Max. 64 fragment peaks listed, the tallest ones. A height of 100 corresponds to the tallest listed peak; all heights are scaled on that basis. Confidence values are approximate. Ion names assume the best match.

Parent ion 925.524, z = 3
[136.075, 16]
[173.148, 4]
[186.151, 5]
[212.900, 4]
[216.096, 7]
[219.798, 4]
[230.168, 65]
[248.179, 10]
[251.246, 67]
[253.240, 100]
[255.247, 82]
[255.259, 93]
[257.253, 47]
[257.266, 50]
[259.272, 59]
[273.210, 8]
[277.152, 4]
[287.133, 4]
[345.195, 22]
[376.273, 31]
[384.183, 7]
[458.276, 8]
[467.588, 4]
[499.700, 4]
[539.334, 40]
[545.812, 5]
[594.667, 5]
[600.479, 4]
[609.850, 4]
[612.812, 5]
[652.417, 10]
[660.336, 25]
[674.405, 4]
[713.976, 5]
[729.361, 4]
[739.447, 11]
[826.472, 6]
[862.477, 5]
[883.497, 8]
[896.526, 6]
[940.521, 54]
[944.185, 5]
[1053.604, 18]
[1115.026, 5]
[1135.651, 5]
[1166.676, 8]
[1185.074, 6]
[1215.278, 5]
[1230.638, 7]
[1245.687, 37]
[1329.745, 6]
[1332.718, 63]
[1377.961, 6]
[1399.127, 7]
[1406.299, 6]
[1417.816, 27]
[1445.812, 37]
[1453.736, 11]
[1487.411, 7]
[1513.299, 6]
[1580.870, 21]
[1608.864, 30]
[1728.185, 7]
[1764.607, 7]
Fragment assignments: 376.27: y1; 539.33: y2; 652.42: y3; 739.45: y4; 826.47: y5; 883.50: y6; 940.52: y7; 1053.60: y8; 1166.68: y9; 1329.75: y10; 345.20: b1; 458.28: b2; 660.34: b4; 1245.69: b7; 1332.72: b8; 1445.81: b9; 1608.86: b10; 1417.82: a9; 1580.87: a10; 136.08: immonium Y; 230.17: cleaved tag
Possible sequences: {"[TMT6plex]-DLSDK[TMT6plex]VESIYIIGGSSIYK[TMT6plex]": "99%"}
PTMs: a TMT 6/10/11-plex tag on the N-terminus, a TMT 6/10/11-plex tag on K5 and a TMT 6/10/11-plex tag on K19
Calculated monoisotopic mass: 2773.5722 Da
Cleavages seen: 15 of 18
Protein match: dihydrofolate reductase (MGAL_10B016184, A0A8B6BLZ4)
Protein positions: 78-96
Taxon: Mytilus galloprovincialis
Measured neutral mass: 2773.550 Da
Residues the ladder does not order: S3-D4, K5-E7

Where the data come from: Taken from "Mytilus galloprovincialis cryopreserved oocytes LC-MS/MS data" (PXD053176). The sample derives from Mytilus galloprovincialis. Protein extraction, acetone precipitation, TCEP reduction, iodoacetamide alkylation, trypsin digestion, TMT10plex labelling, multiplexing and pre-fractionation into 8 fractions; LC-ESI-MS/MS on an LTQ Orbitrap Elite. Conditions of this sample: material: oocytes; multiplexed conditions: seawater control, DMSO 1.5 M, ethylene glycol 1.5 M, each cryoprotectant with flash freezing or monitored slow freezing; fraction: 7. Peptides were generated by digestion with trypsin. The instrument in this experiment was LTQ Orbitrap Elite.